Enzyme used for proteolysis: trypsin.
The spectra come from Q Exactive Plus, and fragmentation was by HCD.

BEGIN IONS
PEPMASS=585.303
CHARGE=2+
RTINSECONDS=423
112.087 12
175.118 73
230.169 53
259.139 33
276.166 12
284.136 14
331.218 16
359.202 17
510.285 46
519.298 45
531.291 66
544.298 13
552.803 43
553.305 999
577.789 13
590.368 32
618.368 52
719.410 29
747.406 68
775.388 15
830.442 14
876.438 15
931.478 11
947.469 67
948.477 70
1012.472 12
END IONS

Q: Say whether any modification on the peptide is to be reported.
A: Yes. On the peptide: a TMT 6/10/11-plex tag on the N-terminus and oxidation on M6.

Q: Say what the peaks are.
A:
175.118: y1 +R
276.166: y2 +T
331.218: b1 +(tmt)-T
519.298: b3 +ST
618.368: b4 +V
747.406: b5 +E
259.139: y2-NH3
359.202: y3-CH4SO
775.388: y7-CH4SO
830.442: b6-CH4SO
876.438: b6-H2O
590.368: a4
719.410: a5
553.305: prec-CH4SO 2+
112.087: imm. R-NH3
230.169: whole tag

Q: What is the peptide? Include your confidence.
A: (tmt)-TSTVEM(ox)TR
Posterior probability: 99%

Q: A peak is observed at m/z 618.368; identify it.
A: m/z 618.368, ion b4, the first 4 residues (TSTV), charge 1+.

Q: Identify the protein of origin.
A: UDP-N-acetylmuramoyl-L-alanyl-D-glutamate--2,6-diaminopimelate ligase (murE, A0A3T1CGY9), residues 109 to 116.

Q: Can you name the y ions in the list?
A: y1 and y2.